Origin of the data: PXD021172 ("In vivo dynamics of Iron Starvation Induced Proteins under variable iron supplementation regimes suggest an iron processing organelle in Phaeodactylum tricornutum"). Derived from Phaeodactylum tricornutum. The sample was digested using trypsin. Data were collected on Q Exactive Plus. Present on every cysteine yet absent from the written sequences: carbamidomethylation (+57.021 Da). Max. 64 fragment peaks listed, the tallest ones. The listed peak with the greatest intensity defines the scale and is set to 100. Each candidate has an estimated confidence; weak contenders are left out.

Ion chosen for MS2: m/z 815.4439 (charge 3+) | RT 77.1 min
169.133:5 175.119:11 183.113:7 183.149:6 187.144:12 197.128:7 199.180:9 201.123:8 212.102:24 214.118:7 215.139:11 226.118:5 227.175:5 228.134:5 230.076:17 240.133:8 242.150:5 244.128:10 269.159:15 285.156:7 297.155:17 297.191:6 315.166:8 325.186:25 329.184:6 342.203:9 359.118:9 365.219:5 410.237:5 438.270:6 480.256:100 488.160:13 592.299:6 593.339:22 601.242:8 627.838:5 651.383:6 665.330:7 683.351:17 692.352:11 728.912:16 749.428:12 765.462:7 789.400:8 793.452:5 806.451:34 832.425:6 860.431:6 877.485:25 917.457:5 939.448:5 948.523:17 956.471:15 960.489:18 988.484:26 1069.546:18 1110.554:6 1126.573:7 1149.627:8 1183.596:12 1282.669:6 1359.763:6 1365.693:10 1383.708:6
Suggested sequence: NDEELNKLLGGVTIAAGGVLPNIH - confident
Calculated mass: 2443.3071 Da | Precursor mass error: +1.1 ppm | Explained intensity: 70% | Bond coverage: 17 of 23 | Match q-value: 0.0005 | Protein match: Histone H2A (PTTT1_LOCUS54845, A0A8J9X9J9) | Observed mass: 2443.310 Da | Peptide ends: one end was not made by the enzyme
Annotated peaks:
183.113  int. VT-H2O
187.144  int. TI-CO
197.128  int. TI-H2O
199.180  int. LL-CO
201.123  int. VT
212.102  int. PN
214.118  int. GGV
215.139  int. TI
227.175  int. LL
228.134  int. LN
230.076  b2
269.159  y2
285.156  int. AGGV
315.166  int. GGVT
325.186  int. LPN
359.118  b3
438.270  int. LPNI
480.256  y4
488.160  b4
592.299  b11²⁺
593.339  y5
601.242  b5
683.351  b13-H2O²⁺
692.352  b13²⁺
749.428  y7
806.451  y8
877.485  y9
939.448  b8-NH3
948.523  y10
956.471  b8
1069.546  b9
1126.573  b10
1183.596  b11
1282.669  b12
1365.693  b13-H2O
1383.708  b13